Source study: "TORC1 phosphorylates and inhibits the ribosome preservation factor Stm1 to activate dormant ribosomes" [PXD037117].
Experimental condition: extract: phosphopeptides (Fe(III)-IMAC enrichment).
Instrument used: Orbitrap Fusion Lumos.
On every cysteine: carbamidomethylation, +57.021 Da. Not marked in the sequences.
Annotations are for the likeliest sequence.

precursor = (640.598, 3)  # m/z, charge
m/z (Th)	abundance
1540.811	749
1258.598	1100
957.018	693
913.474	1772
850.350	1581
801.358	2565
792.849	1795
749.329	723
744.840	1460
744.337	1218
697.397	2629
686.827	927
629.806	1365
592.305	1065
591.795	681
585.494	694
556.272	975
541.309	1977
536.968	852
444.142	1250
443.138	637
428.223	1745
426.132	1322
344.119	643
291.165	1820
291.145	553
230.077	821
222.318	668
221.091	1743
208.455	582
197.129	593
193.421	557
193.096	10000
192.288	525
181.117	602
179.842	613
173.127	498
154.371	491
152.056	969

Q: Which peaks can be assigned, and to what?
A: {"y3 +GSK": 291.17, "y4 +H": 428.22, "y5 +L": 541.31, "y7 +GV": 697.40, "y9 +SE": 913.47, "y15^2+": 850.35, "b2 +GY": 221.09, "y11-H3PO4^2+": 556.27, "y12-H3PO4": 1258.60, "y12-H3PO4^2+": 629.81, "y13-H3PO4^2+": 686.83, "y14-H3PO4^2+": 744.34, "y15-H3PO4^2+": 801.36, "a2": 193.10, "ND internal": 230.08, "NDN internal": 344.12, "y14-H3PO4^2+ M+1": 744.84}

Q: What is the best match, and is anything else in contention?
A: GYNDNFS[Phospho]ESEGVLHGSK
Chance of being right: 0.95